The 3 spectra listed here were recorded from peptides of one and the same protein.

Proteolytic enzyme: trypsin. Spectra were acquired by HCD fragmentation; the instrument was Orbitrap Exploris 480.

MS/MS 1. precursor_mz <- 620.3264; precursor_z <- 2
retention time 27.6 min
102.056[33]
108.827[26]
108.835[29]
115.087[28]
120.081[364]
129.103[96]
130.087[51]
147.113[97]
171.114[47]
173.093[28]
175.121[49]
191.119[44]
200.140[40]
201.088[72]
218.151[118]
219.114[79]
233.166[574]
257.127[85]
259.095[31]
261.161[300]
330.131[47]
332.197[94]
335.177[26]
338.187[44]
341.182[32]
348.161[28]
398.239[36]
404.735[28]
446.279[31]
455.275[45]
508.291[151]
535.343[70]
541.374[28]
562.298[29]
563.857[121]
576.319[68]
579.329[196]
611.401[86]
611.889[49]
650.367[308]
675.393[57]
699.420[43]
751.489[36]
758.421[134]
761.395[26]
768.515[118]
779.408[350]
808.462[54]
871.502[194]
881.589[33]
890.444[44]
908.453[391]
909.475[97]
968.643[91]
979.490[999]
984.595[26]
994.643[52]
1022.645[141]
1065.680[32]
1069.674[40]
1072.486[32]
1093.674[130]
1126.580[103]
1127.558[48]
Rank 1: LFAEEAAGLYR
Assignment confidence: 99%
Other possibilities: none in contention
Peak identities: 979.490 y9 | 233.166 a2 | 908.453 y8 | 120.081 Imm-F | 779.408 y7 | 650.367 y6 | 261.161 b2 | 579.329 y5 | 508.291 y4 | 332.197 b3 | 219.114 int. FA | 201.088 int. AE | 175.121 y1 | 171.114 int. GL | 330.131 int. AEE | 890.444 y8-18 | 338.187 y2 | 191.119 int. FA-28 | 102.056 Imm-E | 562.298 y5-17 | 348.161 int. FAE | 173.093 int. AE-28 | 761.395 y7-18
Apparently also in the isolation window: EEIKEAEAGDIVAAVGMK (3+, m/z 620.66): 147.113 y1 | 259.095 b2 | 335.177 y3 | 576.319 y6 | 675.393 y7 | 1072.486 b10

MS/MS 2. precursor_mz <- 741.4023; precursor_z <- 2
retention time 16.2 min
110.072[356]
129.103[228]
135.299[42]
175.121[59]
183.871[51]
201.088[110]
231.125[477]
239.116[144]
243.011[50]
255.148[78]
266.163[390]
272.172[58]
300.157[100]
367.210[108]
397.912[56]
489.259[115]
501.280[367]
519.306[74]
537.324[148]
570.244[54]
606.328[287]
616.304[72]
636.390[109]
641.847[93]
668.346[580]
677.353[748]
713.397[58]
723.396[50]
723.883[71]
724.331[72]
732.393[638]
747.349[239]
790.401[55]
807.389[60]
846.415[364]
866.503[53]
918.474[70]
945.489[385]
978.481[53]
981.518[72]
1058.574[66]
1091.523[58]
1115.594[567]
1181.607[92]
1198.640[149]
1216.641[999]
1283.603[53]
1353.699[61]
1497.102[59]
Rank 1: KHTGLVVMDASAPR
Assignment confidence: 99%
Other possibilities: none in contention
Peak identities: 1216.641 y12 | 677.353 y13^2 | 732.393 precursor-18^2 | 668.346 y13-18^2 | 1115.594 y11 | 266.163 b2 | 945.489 y9 | 501.280 y5 | 846.415 y8 | 110.072 Imm-H | 747.349 y7 | 1198.640 y12-18 | 537.324 b5 | 239.116 int. HT | 636.390 b6 | 367.210 b3 | 255.148 y2-17 | 519.306 b5-18 | 616.304 y6 | 981.518 b9 | 1058.574 y10 | 1353.699 y13 | 175.121 y1 | 272.172 y2 | 866.503 b8

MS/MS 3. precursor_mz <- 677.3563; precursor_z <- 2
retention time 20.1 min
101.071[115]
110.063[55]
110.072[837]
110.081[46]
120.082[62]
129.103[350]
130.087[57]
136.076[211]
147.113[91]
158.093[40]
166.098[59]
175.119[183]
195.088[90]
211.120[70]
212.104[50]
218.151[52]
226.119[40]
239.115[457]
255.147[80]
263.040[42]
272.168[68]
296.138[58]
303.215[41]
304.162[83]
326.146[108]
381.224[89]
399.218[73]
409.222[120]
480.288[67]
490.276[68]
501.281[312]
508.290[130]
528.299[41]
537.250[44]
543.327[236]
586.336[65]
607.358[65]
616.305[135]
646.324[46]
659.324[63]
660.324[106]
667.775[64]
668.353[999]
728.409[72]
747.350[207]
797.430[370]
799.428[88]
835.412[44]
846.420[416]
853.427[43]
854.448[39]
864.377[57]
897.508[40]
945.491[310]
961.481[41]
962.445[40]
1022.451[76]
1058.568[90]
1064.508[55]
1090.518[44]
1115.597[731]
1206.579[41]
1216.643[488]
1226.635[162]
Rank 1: HTGLVVMDASAPR
Assignment confidence: 99%
Other possibilities: none in contention
Peak identities: 668.353 precursor-18^2 | 110.072 Imm-H | 1115.597 y11 | 1216.643 y12 | 239.115 b2 | 846.420 y8 | 501.281 y5 | 945.491 y9 | 747.350 y7 | 175.119 y1 | 616.305 y6 | 508.290 b5 | 409.222 b4 | 1058.568 y10 | 381.224 a4 | 255.147 y2-17 | 211.120 a2 | 490.276 b5-18 | 607.358 b6 | 296.138 b3 | 835.412 b8-18 | 853.427 b8 | 158.093 y1-17

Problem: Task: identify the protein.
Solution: Adenylyl-sulfate kinase (C3Y92_07835, A0A4P6HKT4, Solidesulfovibrio carbinolicus).

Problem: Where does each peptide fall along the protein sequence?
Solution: LFAEEAAGLYR (62-72), KHTGLVVMDASAPR (73-86), HTGLVVMDASAPR (74-86).

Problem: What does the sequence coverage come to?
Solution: 13% coverage, from 25 of 192 residues.